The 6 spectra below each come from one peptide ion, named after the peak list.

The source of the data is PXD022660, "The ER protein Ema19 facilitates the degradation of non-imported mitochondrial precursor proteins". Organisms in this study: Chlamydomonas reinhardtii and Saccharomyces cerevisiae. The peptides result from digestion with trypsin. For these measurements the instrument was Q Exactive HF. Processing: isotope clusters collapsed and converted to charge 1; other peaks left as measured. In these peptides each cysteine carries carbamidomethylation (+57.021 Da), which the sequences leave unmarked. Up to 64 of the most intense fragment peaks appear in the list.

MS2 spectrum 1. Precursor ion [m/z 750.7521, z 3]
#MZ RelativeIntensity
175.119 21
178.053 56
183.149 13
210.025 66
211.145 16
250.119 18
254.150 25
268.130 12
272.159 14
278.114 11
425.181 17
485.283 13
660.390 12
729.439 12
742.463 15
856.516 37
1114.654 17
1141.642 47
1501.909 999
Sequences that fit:
#1 NYFLFTPLLPSTPVGTIELK, probability 90%
Molecular formula: C109H168N22O29; Precursor error: -0.1 ppm; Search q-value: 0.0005
Identified fragments:
250.119: a2
278.114: b2
425.181: b3
660.390: y6
856.516: y8
1141.642: y11

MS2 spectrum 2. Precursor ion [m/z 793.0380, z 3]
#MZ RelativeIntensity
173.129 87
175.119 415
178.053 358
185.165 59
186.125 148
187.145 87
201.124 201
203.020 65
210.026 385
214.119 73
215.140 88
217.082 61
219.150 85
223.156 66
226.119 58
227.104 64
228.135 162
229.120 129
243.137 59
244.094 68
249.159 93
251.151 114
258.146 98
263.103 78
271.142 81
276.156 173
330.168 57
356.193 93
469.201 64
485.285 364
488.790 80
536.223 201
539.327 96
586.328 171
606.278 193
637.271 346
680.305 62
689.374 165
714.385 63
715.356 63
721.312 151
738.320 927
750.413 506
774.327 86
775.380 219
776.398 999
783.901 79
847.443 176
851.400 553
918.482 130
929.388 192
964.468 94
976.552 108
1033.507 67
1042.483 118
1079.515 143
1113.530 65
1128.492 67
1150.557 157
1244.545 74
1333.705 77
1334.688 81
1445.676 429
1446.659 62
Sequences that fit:
#1 VETYYQESAGVADLITTCSGGR, probability 90%
Molecular formula: C100H157N27O38S; Precursor error: +0.8 ppm; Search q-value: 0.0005
Identified fragments:
175.119: y1
201.124: a2
228.135: internal AGV
229.120: b2
330.168: b3
536.223: y5
637.271: y6
738.320: y7
851.400: y8
1079.515: y10
1128.492: b10
1150.557: y11

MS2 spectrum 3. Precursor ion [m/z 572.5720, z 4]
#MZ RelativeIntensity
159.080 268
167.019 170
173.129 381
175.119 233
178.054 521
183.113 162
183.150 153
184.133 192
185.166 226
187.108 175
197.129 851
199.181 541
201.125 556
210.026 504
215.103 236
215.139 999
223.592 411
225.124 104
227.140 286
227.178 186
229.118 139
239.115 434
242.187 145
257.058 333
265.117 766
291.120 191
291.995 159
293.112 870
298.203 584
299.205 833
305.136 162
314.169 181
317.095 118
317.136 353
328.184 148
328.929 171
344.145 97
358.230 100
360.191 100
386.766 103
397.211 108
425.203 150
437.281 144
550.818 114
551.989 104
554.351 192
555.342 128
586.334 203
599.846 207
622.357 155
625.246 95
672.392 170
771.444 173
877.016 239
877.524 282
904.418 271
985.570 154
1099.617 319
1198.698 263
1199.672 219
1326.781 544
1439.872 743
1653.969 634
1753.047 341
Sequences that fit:
#1 ELYEVDVLKVNTLVRPNGTK, probability 90%
Molecular formula: C102H171N27O32; Precursor error: +0.2 ppm; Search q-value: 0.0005
Identified fragments:
215.139: a2
225.124: b2-18
314.169: internal VDV
328.184: y6-17^2
344.145: internal EVD
551.989: y15^3
599.846: y11^2
672.392: y6
771.444: y7
877.016: y16^2
877.524: y16^2+i
985.570: y9
1099.617: y10
1198.698: y11
1326.781: y12
1439.872: y13
1653.969: y15
1753.047: y16

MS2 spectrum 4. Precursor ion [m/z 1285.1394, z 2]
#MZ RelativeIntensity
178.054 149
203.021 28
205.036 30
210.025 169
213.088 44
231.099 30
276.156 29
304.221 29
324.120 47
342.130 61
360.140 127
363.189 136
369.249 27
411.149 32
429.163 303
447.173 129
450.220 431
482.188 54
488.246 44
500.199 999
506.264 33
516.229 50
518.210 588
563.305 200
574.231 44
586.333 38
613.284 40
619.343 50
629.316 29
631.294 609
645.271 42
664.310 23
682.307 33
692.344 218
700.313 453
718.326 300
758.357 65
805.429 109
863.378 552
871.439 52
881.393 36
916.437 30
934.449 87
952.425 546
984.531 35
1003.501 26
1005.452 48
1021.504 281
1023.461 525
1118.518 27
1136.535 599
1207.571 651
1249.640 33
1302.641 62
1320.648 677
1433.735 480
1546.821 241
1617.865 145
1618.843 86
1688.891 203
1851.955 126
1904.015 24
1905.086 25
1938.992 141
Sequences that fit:
#1 (+42.01)-STESALSYAALILADSEIEISSEK, probability 99%
Molecular formula: C111H181N25O44; Precursor error: -2.0 ppm; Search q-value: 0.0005
Identified fragments:
213.088: b2-18
231.099: b2
276.156: y2
342.130: b3-18
360.140: b3
363.189: y3
369.249: internal AALI
429.163: b4-18
447.173: b4
450.220: y4
500.199: b5-18
518.210: b5
563.305: y5
613.284: b6-18
631.294: b6
692.344: y6
700.313: b7-18
718.326: b7
805.429: y7
863.378: b8-18
881.393: b8
952.425: b9
1003.501: y9-18
1005.452: b10-18
1021.504: y9
1023.461: b10
1136.535: b11
1207.571: y11
1249.640: b12
1302.641: y12-18
1320.648: y12
1433.735: b14
1546.821: y14
1617.865: y15
1688.891: y16
1851.955: y17
1938.992: y18

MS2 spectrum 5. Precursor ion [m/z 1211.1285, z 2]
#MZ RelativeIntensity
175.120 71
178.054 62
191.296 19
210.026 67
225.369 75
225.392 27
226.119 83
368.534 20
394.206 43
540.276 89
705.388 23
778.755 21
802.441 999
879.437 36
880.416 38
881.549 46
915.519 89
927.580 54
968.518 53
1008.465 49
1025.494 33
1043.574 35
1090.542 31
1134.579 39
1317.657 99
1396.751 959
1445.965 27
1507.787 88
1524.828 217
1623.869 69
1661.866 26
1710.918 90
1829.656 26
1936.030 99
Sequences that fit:
#1 LNNGSPQSVQPQQQIPSSSGVLR, probability 90%
Molecular formula: C101H169N33O36; Precursor error: +0.7 ppm; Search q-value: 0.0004
Identified fragments:
175.120: y1
226.119: internal PQ
540.276: internal PQSVQ
705.388: y7
802.441: y8
879.437: b9-18
880.416: b9-17
915.519: y9
968.518: y18^2
1008.465: b10-17
1025.494: b10
1043.574: y10
1396.751: y13
1507.787: y14-17
1524.828: y14
1623.869: y15
1710.918: y16
1936.030: y18

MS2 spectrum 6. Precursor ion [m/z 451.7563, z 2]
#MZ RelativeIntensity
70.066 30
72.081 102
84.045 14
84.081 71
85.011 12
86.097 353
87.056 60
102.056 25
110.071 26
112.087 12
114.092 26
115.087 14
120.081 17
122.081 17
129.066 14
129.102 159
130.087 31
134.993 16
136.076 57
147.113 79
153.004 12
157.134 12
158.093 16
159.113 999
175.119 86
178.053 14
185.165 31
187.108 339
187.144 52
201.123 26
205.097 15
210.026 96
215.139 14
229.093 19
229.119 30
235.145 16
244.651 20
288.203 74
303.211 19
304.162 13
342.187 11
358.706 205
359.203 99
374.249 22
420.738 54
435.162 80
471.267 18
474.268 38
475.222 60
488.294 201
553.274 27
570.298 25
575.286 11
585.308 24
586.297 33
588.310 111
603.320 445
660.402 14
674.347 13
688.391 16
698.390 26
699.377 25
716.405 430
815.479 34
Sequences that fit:
#1 SVIDNARK, probability 99%
Molecular formula: C37H67N13O13; Precursor error: -0.1 ppm; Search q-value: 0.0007
Identified fragments:
72.081: imm(V)
84.081: imm(K-17)
86.097: imm(L/I)
87.056: imm(N)
112.087: imm(R-17)
129.102: y1-18
130.087: y1-17
147.113: y1
159.113: a2
187.108: b2
201.123: internal ID-28
229.119: internal ID
244.651: y4^2
303.211: y2
342.187: internal NAR
358.706: y6^2
374.249: y3
471.267: y4-17
488.294: y4
585.308: y5-18
586.297: y5-17
603.320: y5
698.390: y6-18
699.377: y6-17
716.405: y6
815.479: y7